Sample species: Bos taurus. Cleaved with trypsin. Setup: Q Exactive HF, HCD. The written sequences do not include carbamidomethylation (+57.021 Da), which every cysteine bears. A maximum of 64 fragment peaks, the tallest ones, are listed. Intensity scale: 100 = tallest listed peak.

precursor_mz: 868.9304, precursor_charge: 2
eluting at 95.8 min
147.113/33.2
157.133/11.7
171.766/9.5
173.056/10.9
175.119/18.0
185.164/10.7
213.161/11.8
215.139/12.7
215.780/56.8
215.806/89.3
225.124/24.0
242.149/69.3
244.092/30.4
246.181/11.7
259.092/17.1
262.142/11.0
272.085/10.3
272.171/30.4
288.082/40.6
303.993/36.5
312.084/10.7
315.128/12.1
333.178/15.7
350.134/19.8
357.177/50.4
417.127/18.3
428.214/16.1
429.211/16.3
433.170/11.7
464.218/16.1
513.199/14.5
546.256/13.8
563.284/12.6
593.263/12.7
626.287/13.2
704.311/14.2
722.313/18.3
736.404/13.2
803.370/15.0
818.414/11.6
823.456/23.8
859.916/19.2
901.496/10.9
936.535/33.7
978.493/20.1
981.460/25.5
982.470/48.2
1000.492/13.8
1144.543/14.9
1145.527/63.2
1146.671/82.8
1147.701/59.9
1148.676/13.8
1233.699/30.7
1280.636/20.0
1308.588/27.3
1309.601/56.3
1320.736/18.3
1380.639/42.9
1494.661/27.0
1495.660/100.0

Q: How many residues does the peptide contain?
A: 16 residues.

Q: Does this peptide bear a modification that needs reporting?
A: No, nothing to report.

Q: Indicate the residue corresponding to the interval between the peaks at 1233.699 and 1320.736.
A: With a residue mass of 87.032, serine (S) matches the gap of 87.037.

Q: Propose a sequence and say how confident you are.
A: DGDESSPILTSFEIVK
Probability: 99%

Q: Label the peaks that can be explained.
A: 147.11 (y1) | 173.06 (b2) | 246.18 (y2) | 288.08 (b3) | 417.13 (b4) | 823.46 (y7) | 859.92 (p-H2O(2+)) | 936.54 (y8) | 1146.67 (y10) | 1233.70 (y11) | 1320.74 (y12)
Likely interfering peptide: LQDAYYIFQEMADK, charge 2, m/z 867.91; its peaks: 242.15 (b2) | 333.18 (y3) | 357.18 (b3) | 428.21 (b4) | 464.22 (y4) | 593.26 (y5)